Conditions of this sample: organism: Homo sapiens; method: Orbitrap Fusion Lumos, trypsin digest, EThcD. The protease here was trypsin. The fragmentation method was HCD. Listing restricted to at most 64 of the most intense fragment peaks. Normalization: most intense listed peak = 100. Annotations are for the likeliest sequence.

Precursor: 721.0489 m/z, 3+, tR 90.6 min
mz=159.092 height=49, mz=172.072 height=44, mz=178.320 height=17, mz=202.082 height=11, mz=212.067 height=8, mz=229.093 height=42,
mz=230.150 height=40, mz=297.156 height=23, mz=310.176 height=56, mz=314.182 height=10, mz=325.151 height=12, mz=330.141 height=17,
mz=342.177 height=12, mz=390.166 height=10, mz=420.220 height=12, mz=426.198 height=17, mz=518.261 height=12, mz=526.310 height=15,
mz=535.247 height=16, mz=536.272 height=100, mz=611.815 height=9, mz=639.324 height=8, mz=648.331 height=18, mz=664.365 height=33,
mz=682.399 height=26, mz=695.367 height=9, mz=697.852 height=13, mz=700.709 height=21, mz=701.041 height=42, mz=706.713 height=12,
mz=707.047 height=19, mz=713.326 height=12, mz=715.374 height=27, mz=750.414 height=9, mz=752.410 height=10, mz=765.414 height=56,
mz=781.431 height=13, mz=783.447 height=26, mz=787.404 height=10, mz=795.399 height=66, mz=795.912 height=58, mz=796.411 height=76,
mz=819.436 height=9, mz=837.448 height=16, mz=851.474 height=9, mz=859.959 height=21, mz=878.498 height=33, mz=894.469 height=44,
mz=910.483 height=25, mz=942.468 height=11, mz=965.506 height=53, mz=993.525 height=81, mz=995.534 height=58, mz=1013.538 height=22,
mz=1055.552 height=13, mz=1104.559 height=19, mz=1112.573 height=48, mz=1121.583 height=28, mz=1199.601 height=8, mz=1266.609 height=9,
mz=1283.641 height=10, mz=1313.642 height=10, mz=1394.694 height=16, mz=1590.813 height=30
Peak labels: 536.272 is y4, 993.525 is y8, 796.411 is y13(2+) M+1, 795.912 is y13(2+), 995.534 is y17(2+), 310.176 is y2, 765.414 is y6, 159.092 is Imm-W, 172.072 is b1, 229.093 is b2, 230.150 is internal TK, 664.365 is y5, 878.498 is y7, 1590.813 is y13, 1121.583 is y9, 715.374 is prec-17(3+), 910.483 is y15(2+), 859.959 is y14(2+), 1104.559 is y9-17, 426.198 is b4-17, 1394.694 is y11, 837.448 is b8-17, 697.852 is y11(2+), 325.151 is b3-17, 518.261 is y4-18, 713.326 is internal PVSWQD, 342.177 is b3, 1283.641 is b11, 314.182 is a3, 787.404 is y13-17(2+), 390.166 is internal PEY, 750.414 is b7-17, 1266.609 is b11-17, 212.067 is b2-17
Shortlist:
1) [Carbamyl]-QGLTKPVSWQDLTKPEYK - 65%
2) anything else - 35%
Neutral mass: 2160.125 Da